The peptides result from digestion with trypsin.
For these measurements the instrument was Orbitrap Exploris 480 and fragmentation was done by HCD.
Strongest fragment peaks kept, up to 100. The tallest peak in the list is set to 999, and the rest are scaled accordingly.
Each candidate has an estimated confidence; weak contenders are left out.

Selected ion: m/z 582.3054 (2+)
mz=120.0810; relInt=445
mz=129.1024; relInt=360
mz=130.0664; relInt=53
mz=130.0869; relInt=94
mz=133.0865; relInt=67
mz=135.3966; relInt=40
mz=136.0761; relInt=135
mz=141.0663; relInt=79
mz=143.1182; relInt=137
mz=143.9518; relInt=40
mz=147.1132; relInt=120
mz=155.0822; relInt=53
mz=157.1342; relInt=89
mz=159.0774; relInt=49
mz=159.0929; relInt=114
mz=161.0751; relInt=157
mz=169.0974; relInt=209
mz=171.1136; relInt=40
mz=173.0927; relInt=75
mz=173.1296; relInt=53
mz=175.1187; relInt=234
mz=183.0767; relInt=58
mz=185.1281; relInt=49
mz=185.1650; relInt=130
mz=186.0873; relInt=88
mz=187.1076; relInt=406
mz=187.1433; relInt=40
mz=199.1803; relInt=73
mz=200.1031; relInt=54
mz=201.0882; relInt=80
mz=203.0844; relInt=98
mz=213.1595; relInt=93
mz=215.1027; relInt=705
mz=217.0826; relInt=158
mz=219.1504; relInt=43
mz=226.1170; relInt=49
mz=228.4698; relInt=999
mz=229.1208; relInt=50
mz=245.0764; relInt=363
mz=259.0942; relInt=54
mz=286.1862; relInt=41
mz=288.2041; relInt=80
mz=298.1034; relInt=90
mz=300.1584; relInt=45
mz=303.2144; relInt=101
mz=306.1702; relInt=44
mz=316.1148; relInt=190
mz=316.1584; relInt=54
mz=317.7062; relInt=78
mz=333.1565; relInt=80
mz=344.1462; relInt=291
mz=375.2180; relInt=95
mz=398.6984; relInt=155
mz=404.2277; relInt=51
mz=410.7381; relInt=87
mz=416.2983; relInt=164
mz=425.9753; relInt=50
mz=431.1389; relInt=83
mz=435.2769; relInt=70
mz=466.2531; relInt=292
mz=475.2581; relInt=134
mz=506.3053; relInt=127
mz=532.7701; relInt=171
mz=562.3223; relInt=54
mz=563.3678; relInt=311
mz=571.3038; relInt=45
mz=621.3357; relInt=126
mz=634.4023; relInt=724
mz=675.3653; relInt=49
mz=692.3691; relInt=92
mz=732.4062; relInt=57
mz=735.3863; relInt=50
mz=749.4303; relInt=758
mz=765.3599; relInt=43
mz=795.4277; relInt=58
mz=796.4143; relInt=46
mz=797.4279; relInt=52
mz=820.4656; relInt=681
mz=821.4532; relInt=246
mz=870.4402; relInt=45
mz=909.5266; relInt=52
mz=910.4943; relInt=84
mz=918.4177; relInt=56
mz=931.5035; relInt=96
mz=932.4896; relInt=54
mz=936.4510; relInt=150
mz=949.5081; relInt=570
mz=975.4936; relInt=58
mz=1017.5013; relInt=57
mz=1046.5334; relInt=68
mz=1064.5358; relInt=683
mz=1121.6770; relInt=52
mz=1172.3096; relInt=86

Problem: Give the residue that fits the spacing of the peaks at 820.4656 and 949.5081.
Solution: Gap 129.0425: glutamate (E), residue mass 129.0426.

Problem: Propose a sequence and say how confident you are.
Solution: VDEADAFLRK - 99%

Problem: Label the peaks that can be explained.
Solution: imm(F) = 120.0810; y1-H2O = 129.1024; y1-NH3 = 130.0869; y1 = 147.1132; internal-EA-CO = 173.0927; internal-EA-H2O = 183.0767; a2 = 187.1076; internal-EA = 201.0882; b2 = 215.1027; internal-DE-CO = 217.0826; internal-DE = 245.0764; y2-NH3 = 286.1862; internal-DEA-H2O = 298.1034; y2 = 303.2144; internal-DEA = 316.1148; y5^2+ = 317.7062; b3 = 344.1462; y6^2+ = 375.2180; y7^2+ = 410.7381; y3 = 416.2983; internal-DEAD = 431.1389; y8-H2O^2+ = 466.2531; y8^2+ = 475.2581; y9^2+ = 532.7701; y4 = 563.3678; y5 = 634.4023; y6-NH3 = 732.4062; y6 = 749.4303; y7 = 820.4656; y8-H2O = 931.5035; y8-NH3 = 932.4896; y8 = 949.5081; b9 = 1017.5013; y9-H2O = 1046.5334; y9 = 1064.5358

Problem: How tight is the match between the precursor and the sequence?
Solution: The calculated value is m/z 582.3064, and the resulting error is -1.7 ppm.

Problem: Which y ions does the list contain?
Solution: y1, y2, y3, y4, y5, y6, y7, y8 and y9.